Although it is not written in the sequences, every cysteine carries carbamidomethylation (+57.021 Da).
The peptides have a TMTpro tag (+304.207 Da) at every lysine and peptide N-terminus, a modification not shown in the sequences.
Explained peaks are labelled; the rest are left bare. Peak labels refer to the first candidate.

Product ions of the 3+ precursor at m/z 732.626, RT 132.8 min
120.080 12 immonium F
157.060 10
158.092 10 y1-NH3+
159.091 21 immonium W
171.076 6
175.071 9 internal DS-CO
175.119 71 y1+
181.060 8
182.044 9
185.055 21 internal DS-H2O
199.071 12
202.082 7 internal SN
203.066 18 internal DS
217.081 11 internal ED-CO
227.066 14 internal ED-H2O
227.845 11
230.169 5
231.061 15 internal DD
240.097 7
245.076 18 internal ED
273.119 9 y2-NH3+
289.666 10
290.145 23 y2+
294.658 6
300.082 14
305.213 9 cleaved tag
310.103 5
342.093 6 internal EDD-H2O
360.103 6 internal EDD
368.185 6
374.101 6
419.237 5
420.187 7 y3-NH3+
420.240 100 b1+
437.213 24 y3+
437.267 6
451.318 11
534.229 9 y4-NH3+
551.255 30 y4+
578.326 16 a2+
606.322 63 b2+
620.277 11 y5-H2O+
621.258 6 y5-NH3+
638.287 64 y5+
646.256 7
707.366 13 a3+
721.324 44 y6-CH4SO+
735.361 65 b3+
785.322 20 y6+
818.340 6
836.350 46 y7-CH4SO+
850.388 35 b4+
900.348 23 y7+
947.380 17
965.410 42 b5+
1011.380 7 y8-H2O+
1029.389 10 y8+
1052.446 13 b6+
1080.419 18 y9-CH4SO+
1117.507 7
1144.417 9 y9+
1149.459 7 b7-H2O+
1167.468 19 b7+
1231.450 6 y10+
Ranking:
1. DWEDDSDEDM[Oxidation]SNFDR: very high
Elemental formula: C83[13C]7H127N21[15N]2O39S | Theoretical neutral mass: 2194.8558 Da | Intensity explained: 85% | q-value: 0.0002 | Protein match: Prostaglandin E synthase 3 (PTGES3, Q15185) | Position in protein: 108-122 | Species: Homo sapiens | Precursor neutral mass: 2194.856 Da | Residues the ladder does not order: none

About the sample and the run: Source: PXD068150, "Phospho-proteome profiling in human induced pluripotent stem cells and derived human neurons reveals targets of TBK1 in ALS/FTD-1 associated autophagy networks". The origin of the sample is Homo sapiens. Digested with trypsin. The peptide ions were fragmented by HCD.